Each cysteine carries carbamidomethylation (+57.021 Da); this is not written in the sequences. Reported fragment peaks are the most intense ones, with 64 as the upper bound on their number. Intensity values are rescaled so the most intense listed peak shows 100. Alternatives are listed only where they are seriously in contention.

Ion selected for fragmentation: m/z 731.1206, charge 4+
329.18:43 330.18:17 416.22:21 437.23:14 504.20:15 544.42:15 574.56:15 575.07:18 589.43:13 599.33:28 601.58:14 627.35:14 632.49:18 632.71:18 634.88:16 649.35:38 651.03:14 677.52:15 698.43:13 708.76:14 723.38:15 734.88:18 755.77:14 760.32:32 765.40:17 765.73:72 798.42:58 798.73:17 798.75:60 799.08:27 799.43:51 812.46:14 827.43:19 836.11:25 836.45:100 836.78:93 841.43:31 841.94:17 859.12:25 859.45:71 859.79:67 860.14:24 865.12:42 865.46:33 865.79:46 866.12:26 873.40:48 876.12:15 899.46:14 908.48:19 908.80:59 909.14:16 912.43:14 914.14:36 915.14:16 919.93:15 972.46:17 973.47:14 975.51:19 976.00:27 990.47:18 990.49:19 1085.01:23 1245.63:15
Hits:
- KNSDEADLVPAKEANVKCPQVVISFY 0.99
Elemental formula: C129H205N33O42S
Monoisotopic mass: 2920.4641 Da
Matched intensity: 34%
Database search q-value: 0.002
Protein's organism: Homo sapiens
Observed mass: 2920.453 Da
Labelled peaks:
329.18 43 y2
330.18 17 ?
416.22 21 y3
437.23 14 b8^2
504.20 15 ?
544.42 15 ?
574.56 15 ?
575.07 18 ?
589.43 13 ?
599.33 28 ?
601.58 14 ?
627.35 14 b6-H2O
632.49 18 ?
632.71 18 ?
634.88 16 b12^2
649.35 38 ?
651.03 14 y17^3
677.52 15 ?
698.43 13 ?
708.76 14 ?
723.38 15 ?
734.88 18 b14^2
755.77 14 ?
760.32 32 b7
765.40 17 ?
765.73 72 b21^3
798.42 58 ?
798.73 17 ?
798.75 60 b22^3
799.08 27 ?
799.43 51 ?
812.46 14 ?
827.43 19 y14^2
836.11 25 ?
836.45 100 b23^3
836.78 93 ?
841.43 31 b16^2
841.94 17 ?
859.12 25 ?
859.45 71 ?
859.79 67 ?
860.14 24 ?
865.12 42 y23^3 or b24^3
865.46 33 ?
865.79 46 ?
866.12 26 ?
873.40 48 b8
876.12 15 ?
899.46 14 ?
908.48 19 ?
908.80 59 ?
909.14 16 ?
912.43 14 ?
914.14 36 ?
915.14 16 ?
919.93 15 ?
972.46 17 b9
973.47 14 b9+i
975.51 19 ?
976.00 27 y17^2
990.47 18 ?
990.49 19 ?
1085.01 23 ?
1245.63 15 ?

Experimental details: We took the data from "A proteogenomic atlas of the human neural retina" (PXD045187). The biological material was derived from Homo sapiens. Recorded for this sample: material: neural retina; clinical group: healthy (no visual impairment). Digestion was done with chymotrypsin. Spectra were acquired on timsTOF Pro 2. Expect fragment mass errors of up to 0.5 m/z.